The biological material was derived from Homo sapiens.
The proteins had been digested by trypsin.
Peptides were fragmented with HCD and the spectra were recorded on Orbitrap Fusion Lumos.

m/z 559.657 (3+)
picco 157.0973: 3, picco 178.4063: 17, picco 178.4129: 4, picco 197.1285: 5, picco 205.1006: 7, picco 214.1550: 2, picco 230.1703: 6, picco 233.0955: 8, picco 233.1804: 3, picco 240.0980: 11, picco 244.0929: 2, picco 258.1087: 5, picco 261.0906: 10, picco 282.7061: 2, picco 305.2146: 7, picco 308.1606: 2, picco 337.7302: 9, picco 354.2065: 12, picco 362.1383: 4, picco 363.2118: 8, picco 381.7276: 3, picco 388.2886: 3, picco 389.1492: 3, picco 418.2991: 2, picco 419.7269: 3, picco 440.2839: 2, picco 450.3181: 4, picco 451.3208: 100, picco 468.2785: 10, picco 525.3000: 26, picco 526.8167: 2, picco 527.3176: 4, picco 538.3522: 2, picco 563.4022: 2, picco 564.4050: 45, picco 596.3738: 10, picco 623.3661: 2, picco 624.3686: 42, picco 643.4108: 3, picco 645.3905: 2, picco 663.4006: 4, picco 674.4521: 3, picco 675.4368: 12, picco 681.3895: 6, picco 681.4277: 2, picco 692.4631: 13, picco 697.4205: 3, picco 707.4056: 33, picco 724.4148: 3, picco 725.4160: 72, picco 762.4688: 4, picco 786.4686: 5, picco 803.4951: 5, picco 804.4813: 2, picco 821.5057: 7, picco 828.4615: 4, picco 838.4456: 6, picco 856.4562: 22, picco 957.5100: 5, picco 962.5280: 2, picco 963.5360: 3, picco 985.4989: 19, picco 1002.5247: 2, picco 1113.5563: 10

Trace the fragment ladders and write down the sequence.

Precursor m/z = 559.657, charge = 3+, neutral mass = 1675.949 Da.

With water plus a proton (19.018) as the starting point, the y ladder from the C-terminus reads:
y1 451.3208: +432.3030 = K(+304.21)
y2 564.4050: +113.0842 = L/I
y3 692.4631: +128.0581 = Q
y4 821.5057: +129.0426 = E
Remainder from the last y ion to MH+: 855.45 = an unresolved gap

b series, reading in from the N-terminus, initial value a proton (1.007):
b1 468.2785: +467.2712 = Y with the terminal +304.21
b2 525.3000: +57.0215 = G
b3 624.3686: +99.0686 = V
b4 725.4160: +101.0474 = T
b5 856.4562: +131.0402 = M
b6 985.4989: +129.0427 = E
b7 1113.5563: +128.0574 = Q
Last b ion to MH+ minus water: 545.39 = tentatively K(+304.21) + L/I, order unknown

The spectrum matches [TMTpro]-YGVTMEQIK[TMTpro], whose calculated mass is 1675.946 Da. The ladders do not distinguish L from I.

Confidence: confident, 99%
Marked peaks:
internal GV 157.0973
internal TM-28 205.1006
internal TM 233.0955
internal EQ-18 240.0980
internal EQ 258.1087
internal ME 261.0906
y2^2 282.7061
cleaved tag 305.2146
internal TME 362.1383
internal MEQ 389.1492
a1 440.2839
y1 451.3208
b1 468.2785
b2 525.3000
y2 564.4050
a3 596.3738
b3 624.3686
y3-18 674.4521
y3-17 675.4368
y3 692.4631
a4 697.4205
b4-18 707.4056
b4 725.4160
y4-18 803.4951
y4-17 804.4813
y4 821.5057
a5 828.4615
b5-18 838.4456
b5 856.4562
a6 957.5100
b6 985.4989
b7 1113.5563